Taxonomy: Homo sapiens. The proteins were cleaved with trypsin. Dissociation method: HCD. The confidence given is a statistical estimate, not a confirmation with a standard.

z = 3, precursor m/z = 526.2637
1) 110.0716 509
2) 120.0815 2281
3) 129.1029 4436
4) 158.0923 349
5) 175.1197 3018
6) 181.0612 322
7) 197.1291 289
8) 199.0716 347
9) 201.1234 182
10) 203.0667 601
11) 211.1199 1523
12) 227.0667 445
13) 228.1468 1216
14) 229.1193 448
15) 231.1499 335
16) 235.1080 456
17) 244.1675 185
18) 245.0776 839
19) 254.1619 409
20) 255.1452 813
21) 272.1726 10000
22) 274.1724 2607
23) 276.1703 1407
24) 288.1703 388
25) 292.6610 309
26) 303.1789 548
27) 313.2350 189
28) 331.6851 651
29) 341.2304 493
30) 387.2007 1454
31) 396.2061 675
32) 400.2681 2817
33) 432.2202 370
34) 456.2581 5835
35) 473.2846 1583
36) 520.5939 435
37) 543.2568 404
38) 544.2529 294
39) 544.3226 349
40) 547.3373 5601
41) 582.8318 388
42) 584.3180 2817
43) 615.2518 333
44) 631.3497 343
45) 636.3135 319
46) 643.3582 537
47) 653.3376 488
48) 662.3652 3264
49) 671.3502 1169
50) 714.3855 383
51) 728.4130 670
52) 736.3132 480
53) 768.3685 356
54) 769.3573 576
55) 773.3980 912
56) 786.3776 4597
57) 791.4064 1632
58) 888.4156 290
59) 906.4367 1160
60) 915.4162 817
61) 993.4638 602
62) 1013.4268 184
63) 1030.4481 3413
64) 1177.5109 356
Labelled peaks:
mz,ion
175.1197,y1
272.1726,y2
400.2681,y3
547.3373,y4
274.1724,y4++
662.3652,y5
331.6851,y5++
791.4064,y6
396.2061,y6++
906.4367,y7
993.4638,y8
228.1468,b2
341.2304,b3
456.2581,b4
584.3180,b5
292.6610,b5++
671.3502,b6
786.3776,b7
915.4162,b8
1030.4481,b9
1177.5109,b10
158.0923,y1-NH3
254.1619,y2-H2O
255.1452,y2-NH3
773.3980,y6-H2O
387.2007,y6-H2O++
211.1199,b2-NH3
653.3376,b6-H2O
768.3685,b7-H2O
769.3573,b7-NH3
1013.4268,b9-NH3
313.2350,a3
643.3582,a6
520.5939,prec-NH3+++
201.1234,internal-LD-CO
203.0667,internal-SD
227.0667,internal-DE-H2O
229.1193,internal-LD
245.0776,internal-DE
276.1703,internal-FK
120.0815,imm(F)
Plausible peptides:
1. ARLDQSDEDFKPR (near certain, 99%)
Calculated mass: 1575.7641 Da | Protein match: Chondroitin sulfate glucuronyltransferase (CHPF2, Q9P2E5) | Location: 59-71 | Measured neutral mass: 1575.769 Da